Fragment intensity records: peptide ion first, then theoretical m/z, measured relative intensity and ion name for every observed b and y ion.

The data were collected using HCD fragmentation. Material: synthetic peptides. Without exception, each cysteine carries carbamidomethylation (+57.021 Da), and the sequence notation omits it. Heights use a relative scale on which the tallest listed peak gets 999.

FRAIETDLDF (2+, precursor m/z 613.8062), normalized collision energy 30
166.086 801 y1
281.113 627 y2
304.177 46 b2
375.214 35 b3
394.197 35 y3
417.211 105 b7^2
488.298 163 b4
531.267 35 b9^2
617.341 279 b5
718.388 128 b6
833.415 999 b7
946.499 523 b8
1061.526 685 b9

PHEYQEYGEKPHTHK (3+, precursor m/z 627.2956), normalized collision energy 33
147.113 140 y1
235.119 999 b2
284.172 210 y2
364.162 170 b3
385.219 150 y3
522.278 60 y4
527.225 100 b4
548.780 180 y9^2
613.302 60 y10^2
619.331 599 y5
655.283 130 b5
747.426 90 y6
748.334 80 b12^2
758.863 210 y12^2
784.326 340 b6
798.857 70 b13^2
823.384 370 y13^2
891.913 160 y14^2
933.490 210 y8
947.389 110 b7
1096.553 150 y9
1133.453 100 b9

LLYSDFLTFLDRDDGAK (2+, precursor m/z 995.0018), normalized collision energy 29
147.113 230 y1
218.150 90 y2
227.175 500 b2
275.171 749 y3
390.198 310 y4
592.298 170 b5
661.326 300 y6
699.357 210 y12^2
739.366 140 b6
756.870 110 y13^2
776.353 150 y7
800.386 260 y14^2
881.918 999 y15^2
889.437 260 y8
938.460 180 y16^2
953.498 160 b8
1036.506 310 y9
1137.553 769 y10
1250.638 400 y11
1397.706 310 y12
1512.733 150 y13
1599.805 340 b13
1714.832 180 b14
1762.828 210 y15

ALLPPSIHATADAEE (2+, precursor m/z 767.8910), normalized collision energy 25
148.060 70 y1
185.128 320 b2
277.103 50 y2
298.213 140 b3
348.140 20 y3
395.265 10 b4
463.167 10 y4
570.762 10 y11^2
619.288 999 y12^2
635.252 10 y6
675.830 110 y13^2
706.289 10 y7
843.348 20 y8
1043.464 10 y10
1140.517 90 y11
1187.642 20 b12
1237.570 450 y12
1258.679 30 b13
1350.654 20 y13
1387.722 10 b14

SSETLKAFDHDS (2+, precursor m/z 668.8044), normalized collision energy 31
106.050 130 y1
175.071 250 b2
221.077 120 y2
304.114 180 b3
358.136 410 y3
405.162 400 b4
410.185 50 y7^2
466.727 50 y8^2
473.163 190 y4
517.251 200 y9^2
518.246 120 b5
558.770 350 b10^2
581.772 230 y10^2
616.283 999 b11^2
620.231 180 y5
625.288 390 y11^2
646.341 30 b6
691.268 519 y6
717.378 140 b7
819.363 480 y7
864.446 80 b8
932.447 240 y8
979.473 290 b9
1033.495 170 y9
1116.532 40 b10
1162.537 60 y10

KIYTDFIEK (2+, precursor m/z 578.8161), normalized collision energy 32
147.113 291 y1
242.186 125 b2
276.155 319 y2
389.239 166 y3
405.250 55 b3
536.308 208 y4
621.324 111 b5
651.335 111 y5
752.383 250 y6
768.393 194 b6
881.477 153 b7
915.446 999 y7
1010.519 97 b8
1028.530 375 y8

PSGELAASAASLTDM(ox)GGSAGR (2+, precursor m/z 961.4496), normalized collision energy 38
175.119 100 y1
185.092 220 b2
232.140 40 y2
242.114 230 b3
303.178 50 y3
371.156 999 b4
390.210 30 y4
447.231 40 y5
484.240 250 b5
504.252 140 y6
555.277 220 b6
626.314 110 b7
651.288 200 y7
713.346 40 b8
784.384 10 b9
867.362 80 y9
980.447 50 y10
1067.479 110 y11
1138.516 110 y12
1209.553 80 y13
1296.585 110 y14
1367.622 80 y15
1438.659 50 y16

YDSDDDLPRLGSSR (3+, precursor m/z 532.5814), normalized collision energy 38
175.119 140 y1
262.151 10 y2
279.098 150 b2
338.198 10 y6^2
349.183 10 y3
386.725 250 y7^2
406.204 80 y4
443.267 999 y8^2
500.780 430 y9^2
519.289 90 y5
558.294 400 y10^2
615.807 120 y11^2
659.323 749 y12^2
716.837 430 y13^2
772.442 10 y7

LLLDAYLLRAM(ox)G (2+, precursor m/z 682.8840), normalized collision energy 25
223.075 80 y2
227.175 999 b2
294.112 140 y3
340.259 130 b3
450.213 480 y4
455.286 170 b4
526.324 140 b5
563.297 480 y5
569.800 150 y10^2
626.342 30 y11^2
645.368 110 b11^2
676.381 480 y6
689.387 240 b6
802.471 140 b7
839.444 589 y7
910.482 360 y8
915.555 40 b8
1025.508 719 y9
1071.656 150 b9
1138.593 829 y10
1142.693 70 b10
1251.677 60 y11

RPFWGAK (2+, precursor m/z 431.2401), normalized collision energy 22
147.113 599 y1
218.150 120 y2
254.161 90 b2
275.171 100 y3
322.669 30 b5^2
358.187 40 b6^2
401.230 80 b3
461.251 60 y4
587.309 100 b4
608.319 70 y5
644.330 360 b5
705.372 210 y6
715.367 999 b6

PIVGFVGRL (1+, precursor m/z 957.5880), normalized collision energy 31
211.144 919 b2
310.213 390 b3
345.224 190 y3
367.234 400 b4
444.293 180 y4
514.302 999 b5
613.371 589 b6
826.493 859 b8

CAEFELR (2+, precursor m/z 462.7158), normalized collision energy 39
175.119 659 y1
232.075 280 b2
288.203 999 y2
361.118 170 b3
417.246 250 y3
564.314 629 y4
693.357 729 y5
764.394 420 y6

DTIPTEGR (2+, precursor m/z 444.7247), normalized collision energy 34
175.119 40 y1
217.082 120 b2
232.140 130 y2
280.145 200 y5^2
361.183 50 y3
462.231 130 y4
559.283 999 y5
672.367 60 y6